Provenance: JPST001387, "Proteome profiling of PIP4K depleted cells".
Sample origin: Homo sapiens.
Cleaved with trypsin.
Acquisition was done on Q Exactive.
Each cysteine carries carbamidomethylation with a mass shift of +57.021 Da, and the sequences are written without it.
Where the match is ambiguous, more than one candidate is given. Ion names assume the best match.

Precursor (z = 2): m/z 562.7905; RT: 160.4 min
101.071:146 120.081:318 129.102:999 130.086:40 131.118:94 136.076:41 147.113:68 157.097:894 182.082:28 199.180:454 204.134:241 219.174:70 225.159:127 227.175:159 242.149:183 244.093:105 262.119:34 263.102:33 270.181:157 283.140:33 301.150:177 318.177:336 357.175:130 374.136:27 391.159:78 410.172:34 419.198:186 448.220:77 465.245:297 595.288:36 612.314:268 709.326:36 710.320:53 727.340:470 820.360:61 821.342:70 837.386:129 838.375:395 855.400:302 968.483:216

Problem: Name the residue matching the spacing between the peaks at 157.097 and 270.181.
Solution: The gap comes to 113.084. The residue that fits is leucine or isoleucine (L/I), residue mass 113.084.

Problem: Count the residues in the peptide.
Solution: Residue count: 9.

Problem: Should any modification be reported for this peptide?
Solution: Yes - carbamylation on the N-terminus.

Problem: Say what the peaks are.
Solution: 101.071 Imm-Q, 120.081 Imm-F, 129.102 a1, 130.086 y1-NH3, 147.113 y1, 157.097 b1, 204.134 y2, 242.149 int(LQ), 244.093 int(QD), 262.119 int(FN), 263.102 int(DF), 270.181 b2, 301.150 y3-NH3, 318.177 y3, 357.175 int(LQD), 391.159 int(QDF), 410.172 int(DFF), 419.198 y7-H2O++, 448.220 y4-NH3, 465.245 y4, 595.288 y5-NH3, 612.314 y5, 709.326 y6-H2O, 710.320 y6-NH3, 727.340 y6, 837.386 y7-H2O, 838.375 y7-NH3, 855.400 y7, 968.483 y8

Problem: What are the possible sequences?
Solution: [+43.0058]-LLQDFFNGK (fairly confident)

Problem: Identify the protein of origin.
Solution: Heat shock-related 70 kDa protein 2 (HSPA2, P54652), residues 352 to 360; it is shared, with other genes numbering 2.